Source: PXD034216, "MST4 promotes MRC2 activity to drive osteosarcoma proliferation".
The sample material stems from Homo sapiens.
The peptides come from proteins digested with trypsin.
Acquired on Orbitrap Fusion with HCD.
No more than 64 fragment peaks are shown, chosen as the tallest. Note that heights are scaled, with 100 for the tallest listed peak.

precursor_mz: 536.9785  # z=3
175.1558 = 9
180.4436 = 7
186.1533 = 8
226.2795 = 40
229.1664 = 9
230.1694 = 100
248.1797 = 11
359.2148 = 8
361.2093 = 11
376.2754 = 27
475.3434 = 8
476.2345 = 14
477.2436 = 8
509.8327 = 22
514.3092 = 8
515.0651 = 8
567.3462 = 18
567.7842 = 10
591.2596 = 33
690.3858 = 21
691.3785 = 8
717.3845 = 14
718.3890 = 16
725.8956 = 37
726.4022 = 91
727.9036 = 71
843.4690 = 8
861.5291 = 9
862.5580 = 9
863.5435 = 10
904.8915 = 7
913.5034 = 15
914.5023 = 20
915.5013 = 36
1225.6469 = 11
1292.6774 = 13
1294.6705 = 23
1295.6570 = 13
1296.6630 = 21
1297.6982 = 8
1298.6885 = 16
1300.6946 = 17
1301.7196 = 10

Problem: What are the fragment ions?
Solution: 230.17 intact tag, 361.21 b1, 376.28 y1, 475.34 y2, 476.23 b2, 509.83 y5^2, 567.35 y6^2, 591.26 b3

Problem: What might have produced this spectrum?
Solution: (tmt)-MDDK(tmt)GEVK(tmt)
Confidence: almost certain, 98%
Could also be: nothing close

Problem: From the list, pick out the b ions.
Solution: b1, b2 and b3.

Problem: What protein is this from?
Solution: Regulator of MON1-CCZ1 complex (RMC1, Q96DM3), residues 61 to 68.